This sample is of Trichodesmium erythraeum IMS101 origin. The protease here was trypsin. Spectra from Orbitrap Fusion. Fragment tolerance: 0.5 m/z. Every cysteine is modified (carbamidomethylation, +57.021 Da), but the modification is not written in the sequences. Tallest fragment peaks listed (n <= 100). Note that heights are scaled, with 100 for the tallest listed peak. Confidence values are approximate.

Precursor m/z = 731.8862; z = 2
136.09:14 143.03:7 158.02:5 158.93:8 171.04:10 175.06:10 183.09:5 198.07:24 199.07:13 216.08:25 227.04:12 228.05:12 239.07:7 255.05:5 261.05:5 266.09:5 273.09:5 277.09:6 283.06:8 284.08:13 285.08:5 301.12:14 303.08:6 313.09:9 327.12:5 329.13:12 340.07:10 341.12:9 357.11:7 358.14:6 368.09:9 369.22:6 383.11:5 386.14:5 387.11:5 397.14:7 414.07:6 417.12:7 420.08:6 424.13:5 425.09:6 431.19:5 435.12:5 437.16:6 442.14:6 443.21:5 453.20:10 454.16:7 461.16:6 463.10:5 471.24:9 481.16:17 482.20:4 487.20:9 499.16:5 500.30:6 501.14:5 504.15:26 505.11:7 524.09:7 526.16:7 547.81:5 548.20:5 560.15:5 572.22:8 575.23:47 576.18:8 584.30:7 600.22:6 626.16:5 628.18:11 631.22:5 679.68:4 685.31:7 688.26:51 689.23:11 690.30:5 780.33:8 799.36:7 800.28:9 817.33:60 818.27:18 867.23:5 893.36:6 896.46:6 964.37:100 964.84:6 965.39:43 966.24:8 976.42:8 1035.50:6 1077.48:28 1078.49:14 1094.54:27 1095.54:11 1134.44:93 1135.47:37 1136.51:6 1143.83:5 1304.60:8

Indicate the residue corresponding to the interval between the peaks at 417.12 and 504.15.
The gap is 87.03, which matches serine (S), residue mass 87.03.

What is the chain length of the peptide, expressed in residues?
It contains 14 residues.

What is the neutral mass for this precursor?
1461.758 Da, where the mass equals 2 times (m/z − 1.00728).

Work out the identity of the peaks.
964.37 [y8] | 1134.44 [y10] | 817.33 [y7] | 688.26 [y6] | 575.23 [y5] | 1135.47 [y10 iso1] | 1077.48 [y9] | 504.15 [y4] | 216.08 [b3] | 198.07 [b3-H2O] | 818.27 [y7 iso1] | 481.16 [b6-H2O] | 301.12 [a4] | 1078.49 [y9 iso1] | 329.13 [b4] | 628.18 [b7-H2O] | 689.23 [y6 iso1] | 175.06 [y1] | 800.28 [y7-NH3] | 368.09 [b5-H2O] | 487.20 [y4-NH3] | 471.24 [a6] | 1304.60 [y12] | 576.18 [y5 iso1] | 158.93 [b2] | 417.12 [y3] | 505.11 [y4 iso1] | 799.36 [y7-H2O] | 303.08 [y2] | 158.02 [y1-NH3] | 386.14 [b5] | 499.16 [b6]

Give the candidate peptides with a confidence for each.
GTGLGLFELASNQR (0.99)

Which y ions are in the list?
y1, y2, y3, y4, y5, y6, y7, y8, y9, y10 and y12.

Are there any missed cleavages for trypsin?
Zero.

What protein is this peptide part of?
LamG-like jellyroll fold domain-containing protein (Tery_2255, Q112U0), residues 211 to 224.

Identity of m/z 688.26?
You are looking at y6 at m/z 688.26, which corresponds to the last 6 residues (LASNQR), charge 1+.